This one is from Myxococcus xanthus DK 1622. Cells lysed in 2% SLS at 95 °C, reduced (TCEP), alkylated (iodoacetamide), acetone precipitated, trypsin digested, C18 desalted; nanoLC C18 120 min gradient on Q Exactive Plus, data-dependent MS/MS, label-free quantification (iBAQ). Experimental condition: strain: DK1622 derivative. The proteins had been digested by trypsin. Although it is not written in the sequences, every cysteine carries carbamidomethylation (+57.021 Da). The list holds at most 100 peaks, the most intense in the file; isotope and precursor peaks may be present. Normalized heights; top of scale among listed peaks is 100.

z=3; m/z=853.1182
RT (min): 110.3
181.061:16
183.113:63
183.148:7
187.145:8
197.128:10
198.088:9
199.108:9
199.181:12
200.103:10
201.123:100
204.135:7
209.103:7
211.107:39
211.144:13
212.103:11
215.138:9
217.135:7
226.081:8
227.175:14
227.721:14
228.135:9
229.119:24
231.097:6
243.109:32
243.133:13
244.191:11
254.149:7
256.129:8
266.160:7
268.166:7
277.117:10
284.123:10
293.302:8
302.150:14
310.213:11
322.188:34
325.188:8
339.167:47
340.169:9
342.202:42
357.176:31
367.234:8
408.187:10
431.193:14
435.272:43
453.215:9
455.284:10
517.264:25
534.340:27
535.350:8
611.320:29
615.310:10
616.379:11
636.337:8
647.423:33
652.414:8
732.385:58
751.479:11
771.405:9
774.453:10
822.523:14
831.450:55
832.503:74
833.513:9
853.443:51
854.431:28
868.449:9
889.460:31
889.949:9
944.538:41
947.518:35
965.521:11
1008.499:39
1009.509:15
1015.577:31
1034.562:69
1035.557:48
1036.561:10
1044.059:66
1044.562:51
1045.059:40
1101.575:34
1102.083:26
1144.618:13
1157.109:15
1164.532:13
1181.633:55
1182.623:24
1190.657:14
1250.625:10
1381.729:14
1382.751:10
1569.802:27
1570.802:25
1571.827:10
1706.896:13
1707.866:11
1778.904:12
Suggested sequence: EVQNPLVAHGMSLFSDGQLVIFR, 0.90
Chemical formula: C115H181N31O33S | Calculated monoisotopic mass: 2556.3159 Da | Precursor mass error: +6.6 ppm | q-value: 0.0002 | Protein match: DNA repair protein (MXAN_3572, Q1D6G1) | Location: 382-404 | Measured neutral mass: 2556.333 Da
Peak labels: 322.188 is y2 | 435.272 is y3 | 534.340 is y4 | 647.423 is y5 | 832.503 is y7 | 1034.562 is y9 | 1181.633 is y10 | 1569.802 is y14 | 889.460 is y16²⁺ | 1044.059 is y19²⁺ | 229.119 is b2 | 357.176 is b3 | 211.107 is b2-H2O | 339.167 is b3-H2O | 453.215 is b4-H2O | 201.123 is a2 | 183.148 is PL-CO internal | 209.103 is AH internal | 211.144 is PL internal | 212.103 is NP internal | 228.135 is VQ internal | 243.109 is QN internal | 310.213 is PLV internal | 325.188 is NPL internal | 340.169 is b3-H2O+i | 833.513 is y7+i | 1035.557 is y9+i | 1036.561 is y9+2i | 1044.562 is y19²⁺+i | 1045.059 is y19²⁺+2i | 1570.802 is y14+i